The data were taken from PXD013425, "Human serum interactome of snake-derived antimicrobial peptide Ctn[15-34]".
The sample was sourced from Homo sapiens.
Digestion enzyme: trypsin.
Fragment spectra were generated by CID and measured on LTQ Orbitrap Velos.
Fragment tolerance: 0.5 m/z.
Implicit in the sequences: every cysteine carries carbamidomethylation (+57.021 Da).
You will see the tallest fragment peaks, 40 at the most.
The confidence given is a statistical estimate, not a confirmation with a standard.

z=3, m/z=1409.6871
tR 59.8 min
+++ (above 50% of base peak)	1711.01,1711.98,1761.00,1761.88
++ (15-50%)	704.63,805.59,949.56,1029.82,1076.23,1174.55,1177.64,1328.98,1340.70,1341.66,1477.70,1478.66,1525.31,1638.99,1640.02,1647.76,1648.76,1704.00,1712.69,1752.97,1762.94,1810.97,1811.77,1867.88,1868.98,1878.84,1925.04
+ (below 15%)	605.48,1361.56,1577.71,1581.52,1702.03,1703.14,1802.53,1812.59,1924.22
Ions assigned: 1341.66 (y10) | 1478.66 (y11 +H) | 1577.71 (y12 +V) | 1648.76 (y13 +A) | 1761.88 (y14 +I) | 1174.55 (y20++) | 1867.88 (y33++) | 1925.04 (y34++ +L) | 605.48 (b5) | 704.63 (b6 +V) | 805.59 (b7 +T) | 1525.31 (b28++) | 1704.00 (b31++ +LDE) | 1076.23 (b20-H2O++) | 1762.94 (y14 M+1)
Sequences that fit:
- LKHLIVTPSGCGEQN(deam)MIGMTPTVIAVHYLDETEQ(deam)WEK, probability 0.30
- LKHLIVTPSGCGEQ(deam)NMIGMTPTVIAVHYLDETEQWEK picked at isotope +1, probability 0.30
- LKHLIVTPSGCGEQ(deam)NMIGMTPTVIAVHYLDETEQ(deam)WEK, probability 0.15
- LKHLIVTPSGCGEQNMIGMTPTVIAVHYLDETEQ(deam)WEK picked at isotope +1, probability 0.05
Protein: Complement C3 (C3, P01024)
Taxon: Homo sapiens
Observed mass: 4226.039 Da